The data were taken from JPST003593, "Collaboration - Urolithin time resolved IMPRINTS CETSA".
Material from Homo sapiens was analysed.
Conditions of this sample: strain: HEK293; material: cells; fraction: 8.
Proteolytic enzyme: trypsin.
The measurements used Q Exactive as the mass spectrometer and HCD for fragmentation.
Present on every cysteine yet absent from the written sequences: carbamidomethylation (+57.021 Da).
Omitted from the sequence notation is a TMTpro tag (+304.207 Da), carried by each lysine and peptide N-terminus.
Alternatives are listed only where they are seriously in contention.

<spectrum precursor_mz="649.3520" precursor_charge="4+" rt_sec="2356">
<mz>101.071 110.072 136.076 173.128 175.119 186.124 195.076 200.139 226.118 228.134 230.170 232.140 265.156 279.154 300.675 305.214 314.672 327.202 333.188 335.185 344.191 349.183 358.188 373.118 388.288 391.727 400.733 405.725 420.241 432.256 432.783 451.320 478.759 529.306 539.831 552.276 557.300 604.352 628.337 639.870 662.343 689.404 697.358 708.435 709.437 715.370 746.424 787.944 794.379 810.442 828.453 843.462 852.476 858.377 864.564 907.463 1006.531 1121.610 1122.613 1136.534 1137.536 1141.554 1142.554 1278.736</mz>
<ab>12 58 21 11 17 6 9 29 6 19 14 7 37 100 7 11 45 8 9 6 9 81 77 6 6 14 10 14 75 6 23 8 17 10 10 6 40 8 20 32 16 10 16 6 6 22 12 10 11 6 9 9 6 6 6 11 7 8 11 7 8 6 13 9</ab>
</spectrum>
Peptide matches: {"DHASIQM[+15.9949]NVAEVDKVTGR": "99%"}
Calculated mass: 2593.3779 Da; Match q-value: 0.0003; Organism: Homo sapiens; Order not fixed by the main ion series: none
Peak assignments: 101.071: imm(Q) | 110.072: imm(H) | 175.119: y1+ | 232.140: y2+ | 279.154: b2++ | 305.214: intact tag | 314.672: b3++ | 327.202: y6+++ | 333.188: y3+ | 349.183: b4-H2O++ | 358.188: b4++ | 405.725: b5-H2O++ | 420.241: b1+ | 432.256: y4+ | 432.783: y5++ | 478.759: b6++ | 529.306: a2+ | 539.831: y7++ | 552.276: b7++ | 557.300: b2+ | 604.352: y8++ | 628.337: b3+ | 639.870: y9++ | 689.404: y10++ | 697.358: b4-H2O+ | 715.370: b4+ | 746.424: y11++ | 810.442: b5-H2O+ | 828.453: b5+ | 864.564: y5+ | 1278.736: y9+